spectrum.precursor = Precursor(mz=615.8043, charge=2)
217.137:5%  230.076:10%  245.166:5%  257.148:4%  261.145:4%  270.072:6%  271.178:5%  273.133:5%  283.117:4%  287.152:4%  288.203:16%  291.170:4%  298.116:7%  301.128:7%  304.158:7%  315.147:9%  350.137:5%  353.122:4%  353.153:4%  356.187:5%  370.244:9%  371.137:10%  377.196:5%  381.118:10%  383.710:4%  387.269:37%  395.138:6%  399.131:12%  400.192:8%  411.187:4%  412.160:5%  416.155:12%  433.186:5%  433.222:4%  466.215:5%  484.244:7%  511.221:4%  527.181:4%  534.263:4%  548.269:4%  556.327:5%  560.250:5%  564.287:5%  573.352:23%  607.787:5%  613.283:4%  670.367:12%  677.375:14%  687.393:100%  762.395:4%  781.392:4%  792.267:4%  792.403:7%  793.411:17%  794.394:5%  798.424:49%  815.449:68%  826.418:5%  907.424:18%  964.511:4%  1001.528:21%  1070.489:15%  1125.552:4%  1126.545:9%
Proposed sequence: DNWQNWVLR (99%)
Elemental formula: C56H79N17O15
Calculated mass: 1229.5942 Da
Mass error: -0.1 ppm
Backbone bonds with an ion: 6 of 8
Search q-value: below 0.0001
Precursor neutral mass: 1229.594 Da
Residues whose order the peaks leave open: D1-N2, L8-R9
Fragment matches:
y2 288.203
y3 387.269
y4 573.352
y5 687.393
y6 815.449
y7 1001.528
b2 230.076
b3 416.155
y2-NH3 271.178
y3-NH3 370.244
y4-NH3 556.327
y5-NH3 670.367
y6-NH3 798.424
b3-NH3 399.131
b4-NH3 527.181
int NW-CO 273.133
int NW 301.128

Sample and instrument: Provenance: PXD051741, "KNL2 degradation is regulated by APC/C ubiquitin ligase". The sample originates from Arabidopsis thaliana. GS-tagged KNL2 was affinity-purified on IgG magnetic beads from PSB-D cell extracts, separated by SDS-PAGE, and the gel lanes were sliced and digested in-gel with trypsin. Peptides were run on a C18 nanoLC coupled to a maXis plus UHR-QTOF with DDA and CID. The enzyme used for digestion was trypsin. Instrument of acquisition: maXis.